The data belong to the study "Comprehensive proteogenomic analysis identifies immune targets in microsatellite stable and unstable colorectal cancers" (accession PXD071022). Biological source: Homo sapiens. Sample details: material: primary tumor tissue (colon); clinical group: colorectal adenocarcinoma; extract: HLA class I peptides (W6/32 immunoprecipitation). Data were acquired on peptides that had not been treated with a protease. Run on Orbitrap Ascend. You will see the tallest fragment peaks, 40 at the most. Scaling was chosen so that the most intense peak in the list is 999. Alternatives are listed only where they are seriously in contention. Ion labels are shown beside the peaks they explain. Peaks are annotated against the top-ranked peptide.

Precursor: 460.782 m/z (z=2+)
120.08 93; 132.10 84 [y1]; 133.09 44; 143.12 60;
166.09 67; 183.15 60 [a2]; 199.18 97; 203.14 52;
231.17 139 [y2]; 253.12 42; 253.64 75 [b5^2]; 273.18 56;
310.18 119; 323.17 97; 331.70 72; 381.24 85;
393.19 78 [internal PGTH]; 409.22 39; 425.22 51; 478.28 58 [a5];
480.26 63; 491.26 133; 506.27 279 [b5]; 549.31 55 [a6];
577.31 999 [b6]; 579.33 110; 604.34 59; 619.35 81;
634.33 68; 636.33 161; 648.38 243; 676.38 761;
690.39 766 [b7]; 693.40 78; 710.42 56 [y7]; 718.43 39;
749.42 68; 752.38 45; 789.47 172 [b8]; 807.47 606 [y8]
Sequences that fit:
1. LPGTHALVI (confidence 0.99)
PTMs: none; Matched intensity: 54%; Taxon: Homo sapiens; Precursor neutral mass: 919.549 Da